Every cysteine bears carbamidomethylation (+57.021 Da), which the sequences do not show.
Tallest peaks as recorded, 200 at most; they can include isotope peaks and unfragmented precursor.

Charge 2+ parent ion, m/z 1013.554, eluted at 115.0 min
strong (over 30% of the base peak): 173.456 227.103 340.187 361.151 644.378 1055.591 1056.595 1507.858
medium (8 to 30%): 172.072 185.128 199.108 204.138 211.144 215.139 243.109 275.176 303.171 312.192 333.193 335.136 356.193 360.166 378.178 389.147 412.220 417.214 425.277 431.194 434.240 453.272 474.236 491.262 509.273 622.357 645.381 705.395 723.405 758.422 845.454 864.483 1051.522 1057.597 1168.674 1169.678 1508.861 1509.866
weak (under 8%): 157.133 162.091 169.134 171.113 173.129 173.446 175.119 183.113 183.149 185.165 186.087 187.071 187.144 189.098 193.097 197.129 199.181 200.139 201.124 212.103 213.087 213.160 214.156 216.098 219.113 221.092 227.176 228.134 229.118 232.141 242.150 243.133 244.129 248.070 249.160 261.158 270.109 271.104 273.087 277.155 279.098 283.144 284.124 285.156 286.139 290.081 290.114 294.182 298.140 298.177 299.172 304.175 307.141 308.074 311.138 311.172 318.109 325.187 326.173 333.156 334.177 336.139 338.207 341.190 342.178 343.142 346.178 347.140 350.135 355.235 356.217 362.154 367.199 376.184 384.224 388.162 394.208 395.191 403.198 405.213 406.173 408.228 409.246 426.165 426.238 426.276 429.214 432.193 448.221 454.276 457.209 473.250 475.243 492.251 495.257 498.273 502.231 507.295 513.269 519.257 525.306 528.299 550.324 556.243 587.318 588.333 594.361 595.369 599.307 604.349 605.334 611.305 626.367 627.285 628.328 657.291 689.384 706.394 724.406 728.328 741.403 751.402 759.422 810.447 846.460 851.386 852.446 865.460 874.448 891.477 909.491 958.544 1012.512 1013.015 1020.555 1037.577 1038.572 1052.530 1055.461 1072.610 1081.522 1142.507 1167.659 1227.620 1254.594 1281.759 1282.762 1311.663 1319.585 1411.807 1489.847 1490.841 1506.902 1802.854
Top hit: LANGYPEIIPLSNPITWK (confidence 99%)
Mods: none; Theoretical neutral mass: 2025.0935 Da; Share of listed intensity explained: 49%; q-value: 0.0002; Protein's organism: Fusobacterium nucleatum; Neutral mass: 2025.093 Da; Order taken from the database: L1-A2, P6-E7, P14-I15, W17-K18
Peak assignments:
- a2, 157.133
- b2, 185.128
- ANG internal, 243.109
- PIT-H2O internal, 294.182
- PLS internal, 298.177
- b3, 299.172
- PIT internal, 312.192
- NPI internal, 325.187
- y2, 333.193
- NGY internal, 335.136
- NGY internal 13C, 336.139
- EII-H2O internal, 338.207
- PEI internal, 340.187
- PEI internal 13C, 341.190
- b4, 356.193
- EII internal, 356.217
- ANGY internal, 406.173
- PLSN internal, 412.220
- y3-NH3, 417.214
- NPIT internal, 426.238
- y3, 434.240
- PEII internal, 453.272
- PEII internal 13C, 454.276
- a5, 491.262
- PITW internal, 498.273
- b5-NH3, 502.231
- PLSNP internal, 509.273
- b5, 519.257
- y9++, 528.299
- PEIIP internal, 550.324
- PLSNPI internal, 622.357
- y5-H2O, 626.367
- y5, 644.378
- y5 13C, 645.381
- b7-NH3, 728.328
- y6, 758.422
- y6 13C, 759.422
- y7, 845.454
- y7 13C, 846.460
- y8, 958.544
- y9-H2O, 1037.577
- y9-H2O 13C, 1038.572
- y9, 1055.591
- y9 13C, 1056.595
- y9 13C2, 1057.597
- y10, 1168.674
- y10 13C, 1169.678
- y11, 1281.759
- y11 13C, 1282.762
- y13-H2O, 1489.847
- y13-NH3, 1490.841
- y13, 1507.858
- y13 13C, 1508.861
- y13 13C2, 1509.866

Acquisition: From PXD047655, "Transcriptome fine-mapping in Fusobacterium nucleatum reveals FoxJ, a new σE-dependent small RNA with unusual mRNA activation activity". Source organism: Fusobacterium nucleatum subsp. nucleatum ATCC 23726. Sample details: strain: ATCC 23726; material: cells; genome: NZ_CP028109.1. Proteolysis: trypsin. Instrument = Orbitrap Fusion; fragmentation = HCD.